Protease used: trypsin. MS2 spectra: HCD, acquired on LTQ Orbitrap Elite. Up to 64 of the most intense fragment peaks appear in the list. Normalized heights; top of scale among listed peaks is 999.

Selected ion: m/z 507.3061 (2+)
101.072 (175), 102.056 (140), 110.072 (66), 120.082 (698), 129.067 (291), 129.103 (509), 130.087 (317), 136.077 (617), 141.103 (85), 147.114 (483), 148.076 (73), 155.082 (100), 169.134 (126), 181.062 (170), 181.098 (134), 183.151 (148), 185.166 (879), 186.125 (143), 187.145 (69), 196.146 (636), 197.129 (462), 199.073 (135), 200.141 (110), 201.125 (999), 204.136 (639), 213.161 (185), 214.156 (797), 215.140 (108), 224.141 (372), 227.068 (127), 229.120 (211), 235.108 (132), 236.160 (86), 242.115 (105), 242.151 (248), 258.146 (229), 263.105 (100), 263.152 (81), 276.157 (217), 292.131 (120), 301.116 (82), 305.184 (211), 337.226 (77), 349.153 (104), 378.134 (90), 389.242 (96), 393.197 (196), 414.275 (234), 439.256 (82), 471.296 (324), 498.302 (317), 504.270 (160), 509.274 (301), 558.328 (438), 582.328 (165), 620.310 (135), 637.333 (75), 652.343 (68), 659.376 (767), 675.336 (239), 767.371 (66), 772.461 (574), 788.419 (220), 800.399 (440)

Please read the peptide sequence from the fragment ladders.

For the precursor at m/z 507.3061 in charge state 2+, the neutral mass is 1012.598 Da.

y series, read from the C-terminus, starting from water plus a proton (19.018):
y1 147.114: +128.096 = K
y2 204.136: +57.022 = G
y4 414.275: +210.139 = a gap, perhaps L/I + P
y5 471.296: +57.021 = G
y6 558.328: +87.032 = S
y7 659.376: +101.048 = T
y8 772.461: +113.085 = L/I
From the last y ion up to MH+: 241.14 = a gap, perhaps L/I + Q

Putting the steps together: (241.14 Da)LTSG(210.139 Da)GK. This is not a full sequence. I and L are not distinguished.

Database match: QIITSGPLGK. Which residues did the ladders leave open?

Gap 241.14 -> QI (241.143)
Gap 210.139 -> PL (210.137)
Peptide mass: 1012.592 Da (calculated).

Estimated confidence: 99%
Peak annotations: a1 101.072; y1-H2O 129.103; y1-NH3 130.087; y1 147.114; y2-H2O 186.125; y2 204.136; a2 214.156; b2-H2O 224.141; int. SGP 242.115; b2 242.151; b3-H2O 337.226; y4 414.275; b4-NH3 439.256; y5 471.296; precursor-H2O^2 498.302; y6 558.328; b6-H2O 582.328; y7 659.376; y8 772.461